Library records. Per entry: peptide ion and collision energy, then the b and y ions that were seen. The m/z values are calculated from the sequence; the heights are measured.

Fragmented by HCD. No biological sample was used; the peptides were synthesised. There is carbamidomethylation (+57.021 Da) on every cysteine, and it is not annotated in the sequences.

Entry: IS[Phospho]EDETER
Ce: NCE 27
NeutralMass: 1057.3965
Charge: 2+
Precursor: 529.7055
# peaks
175.119 22 y1, 281.090 24 b2, 405.209 30 y3
534.252 38 y4, 649.279 65 y5, 778.321 59 y6
945.320 100 y7

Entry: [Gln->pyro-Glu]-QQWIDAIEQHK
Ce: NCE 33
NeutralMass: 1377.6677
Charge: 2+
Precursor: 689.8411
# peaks
147.113 8 y1, 240.098 29 b2, 284.172 52 y2
363.201 2 y6(2+), 412.230 16 y3, 420.714 4 y7(2+)
426.177 100 b3, 477.256 6 y8(2+), 539.261 13 b4
541.273 29 y4, 570.296 4 y9(2+), 725.394 30 y6
840.421 78 y7, 953.505 22 y8, 1139.584 5 y9